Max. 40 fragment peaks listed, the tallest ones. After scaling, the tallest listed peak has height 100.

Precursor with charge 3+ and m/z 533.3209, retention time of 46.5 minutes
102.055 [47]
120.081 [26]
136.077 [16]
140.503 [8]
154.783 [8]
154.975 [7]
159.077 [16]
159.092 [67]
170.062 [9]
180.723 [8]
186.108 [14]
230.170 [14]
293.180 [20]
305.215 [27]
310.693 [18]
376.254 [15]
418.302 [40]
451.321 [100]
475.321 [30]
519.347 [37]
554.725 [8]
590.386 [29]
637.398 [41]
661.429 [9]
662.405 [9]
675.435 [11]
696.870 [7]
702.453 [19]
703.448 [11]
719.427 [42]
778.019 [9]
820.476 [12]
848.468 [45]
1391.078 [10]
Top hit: (tmtpro)-LTAEELWK(tmtpro) [very strong]
Molecular formula: C62[13C]14H122N12[15N]4O20 | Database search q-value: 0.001 | Source protein: Small ribosomal subunit protein uS5m (Mrps5, Q99N87) | Position in protein: 95-102 | Taxon: Mus musculus | Measured neutral mass: 1596.941 Da | Order not fixed by the main ion series: none
Explained peaks:
102.055: imm. E
159.092: imm. W
305.215: cleaved tag
310.693: y2-NH3++
418.302: b1+
451.321: y1+
519.347: b2+
590.386: b3+
637.398: y2+
719.427: b4+
820.476: a5+
848.468: b5+

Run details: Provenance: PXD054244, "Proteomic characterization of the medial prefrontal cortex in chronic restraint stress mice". The origin of the sample is Mus musculus. The peptides result from digestion with trypsin. MS instrument: Orbitrap Fusion Lumos.